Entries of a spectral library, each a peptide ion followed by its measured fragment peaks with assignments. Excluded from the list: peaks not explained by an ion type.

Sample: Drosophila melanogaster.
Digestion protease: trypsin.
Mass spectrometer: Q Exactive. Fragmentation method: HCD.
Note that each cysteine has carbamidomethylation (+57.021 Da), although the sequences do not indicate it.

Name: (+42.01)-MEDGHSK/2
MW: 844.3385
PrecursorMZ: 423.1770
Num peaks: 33
101.108 1 K immonium
102.055 28 E immonium
104.053 100 M immonium
110.072 68 H immonium
129.102 16 y1-H2O
130.086 11 y1-NH3
146.063 89 a1
147.113 16 y1
167.093 15 int(GH-CO)
174.058 23 b1
195.088 22 int(GH)
197.103 1 int(HS-CO)
207.089 1 int(HS-H2O)
216.134 5 y2-H2O
217.118 1 y2-NH3
225.098 12 int(HS)
227.066 7 int(ED-H2O)
234.145 20 y2
245.077 1 int(ED)
264.109 8 int(GHS-H2O)
282.119 12 int(GHS)
310.114 14 int(DGH)
327.646 4 y6-H2O^2
353.193 6 y3-H2O
371.204 9 y3
397.146 6 int(DGHS)
410.215 6 y4-H2O
428.225 17 y4
439.157 12 int(EDGH)
525.243 5 y5-H2O
543.252 13 y5
654.285 13 y6-H2O
672.294 13 y6
Confidence: 0.99

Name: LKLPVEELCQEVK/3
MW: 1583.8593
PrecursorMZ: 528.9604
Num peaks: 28
101.071 7 Q immonium
102.055 33 E immonium
129.102 100 y1-H2O
130.086 23 y1-NH3
133.043 20 C(cam) immonium
147.113 36 y1
169.134 26 b3-H2O^2
224.176 6 b2-H2O
242.185 17 b2
246.181 18 y2
326.170 15 int(PVE)
337.261 8 b3-H2O
355.271 9 b3
357.214 10 y3-H2O
418.140 29 int(CQE)
438.308 5 int(KLPV)
439.252 5 int(LPVE)
452.321 4 b4
455.213 10 int(PVEE)
485.274 6 y4-H2O
486.263 10 y4-NH3
503.279 9 y4
531.225 6 int(ELCQ)
568.297 7 int(PVEEL)
663.318 27 y5
776.397 11 y6
905.437 7 y7
1034.490 6 y8
Confidence: 0.99

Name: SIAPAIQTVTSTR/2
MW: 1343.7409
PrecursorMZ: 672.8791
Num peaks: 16
141.103 40 int(AP-CO)
169.097 83 int(AP)
173.128 100 a2
175.118 23 y1
201.123 55 b2
242.150 13 int(IQ)
272.159 12 b3
276.165 10 y2
282.181 20 int(IAP)
563.316 16 y5
664.364 45 y6
775.396 18 y7-NH3
792.418 54 y7
905.504 33 y8
976.535 35 y9
1073.595 48 y10
Confidence: 0.99

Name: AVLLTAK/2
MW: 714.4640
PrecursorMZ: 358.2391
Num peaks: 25
129.102 32 y1-H2O
130.086 19 y1-NH3
143.118 100 a2
145.097 8 int(TA-CO)
147.113 42 y1
171.112 19 b2
173.091 5 int(TA)
185.165 10 int(VL-CO)
187.144 4 int(LT-CO)
197.129 7 int(LT-H2O)
199.180 21 int(LL-CO)
200.139 5 y2-H2O
201.123 5 y2-NH3
213.159 3 int(VL)
215.139 4 int(LT)
218.150 28 y2
227.176 18 int(LL)
284.196 3 b3
301.185 4 y3-H2O
310.212 9 int(LLT-H2O)
319.197 35 y3
328.222 6 int(LLT)
414.271 5 y4-H2O
432.284 14 y4
545.364 16 y5
Confidence: 0.90
Alternatives: AVIITAK - 0.10

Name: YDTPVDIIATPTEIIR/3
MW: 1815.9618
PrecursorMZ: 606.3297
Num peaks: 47
136.076 74 Y immonium
145.097 6 int(AT-CO)
157.134 5 int(IA-CO)
158.092 6 y1-NH3
169.134 29 int(PV-CO)
171.113 17 int(TP-CO)
173.092 6 int(AT)
175.119 42 y1
181.097 13 int(TP-H2O)
185.128 6 int(IA)
197.128 20 int(PV)
199.108 13 int(TP)
199.181 5 int(II-CO)
201.124 15 int(DI-CO)
217.082 7 int(DT)
227.175 6 int(II)
229.118 9 int(DI)
231.097 5 int(TE)
251.103 20 a2
271.178 12 y2-NH3
279.097 29 b2
288.203 7 y2
310.140 13 int(PTE-H2O)
312.155 100 int(PVD)
328.150 19 int(PTE)
342.203 4 int(DII)
364.718 13 y6^2
380.146 11 b3
384.259 4 y3-NH3
401.287 22 y3
441.233 14 int(PTEI)
498.294 5 y9-H2O^2
530.331 22 y4
558.257 4 b5-H2O
631.378 39 y5
673.283 13 b6-H2O
691.294 12 b6
710.416 8 y6-H2O
711.406 9 y6-NH3
728.431 96 y6
804.379 10 b7
829.478 27 y7
882.508 23 y8-H2O
900.517 50 y8
995.590 10 y9-H2O
1013.598 11 y9
1223.696 6 y11-H2O
Confidence: 0.99